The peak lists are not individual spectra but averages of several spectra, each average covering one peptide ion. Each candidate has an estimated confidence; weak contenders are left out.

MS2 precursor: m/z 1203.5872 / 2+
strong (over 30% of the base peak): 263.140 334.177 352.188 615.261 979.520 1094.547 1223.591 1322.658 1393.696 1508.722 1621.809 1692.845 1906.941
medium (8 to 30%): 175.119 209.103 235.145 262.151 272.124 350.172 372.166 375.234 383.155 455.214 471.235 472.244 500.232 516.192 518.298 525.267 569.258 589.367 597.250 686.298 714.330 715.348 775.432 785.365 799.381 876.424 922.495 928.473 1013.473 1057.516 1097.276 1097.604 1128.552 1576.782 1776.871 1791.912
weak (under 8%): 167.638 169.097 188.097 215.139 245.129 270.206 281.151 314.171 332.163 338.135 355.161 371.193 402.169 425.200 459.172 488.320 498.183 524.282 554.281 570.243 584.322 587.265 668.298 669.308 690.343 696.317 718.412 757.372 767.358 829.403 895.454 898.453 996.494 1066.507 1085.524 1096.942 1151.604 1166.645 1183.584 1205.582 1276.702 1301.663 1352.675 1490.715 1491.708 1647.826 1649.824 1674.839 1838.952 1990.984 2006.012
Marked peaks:
y1+ +R 175.119
y2+ +S 262.151
y3+ +L 375.234
y4+ +L 488.320
y5+ +T 589.367
y6+ +E 718.412
y7+ +G 775.432
y8+ +F 922.495
y9+ +G 979.520
y10+ +D 1094.547
y11+ +E 1223.591
y12+ +V 1322.658
y13+ +A 1393.696
y14+ +D 1508.722
y15+ +L 1621.809
y16+ +A 1692.845
y17+ +V 1791.912
y18+ +D 1906.941
y19+ +V 2006.012
b3+ +VGD 272.124
b5+ +EV 500.232
b6+ +D 615.261
b7+ +V 714.330
b8+ +A 785.365
b9+ +L 898.453
b10+ +D 1013.473
b12+ +AV 1183.584
y11-H2O+ 1205.582
y14-H2O+ 1490.715
y14-NH3+ 1491.708
y16-H2O+ 1674.839
b4-H2O+ 383.155
b6-H2O+ 597.250
b7-H2O+ 696.317
b8-H2O+ 767.358
b11-H2O+ 1066.507
a5+ 472.244
a6+ 587.265
a8+ 757.372
internal TL 215.139
internal VDV 314.171
internal ALDA 371.193
internal DEVD 459.172
Possible sequences:
  VGDEVDVALDAVEDGFGETLLSR, 0.99
Chemical formula: C103H164N26O40
Explained intensity: 60%
Residues whose order the peaks leave open: V1-D3

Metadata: The specimen is from Escherichia coli. Ion dissociation was performed by HCD.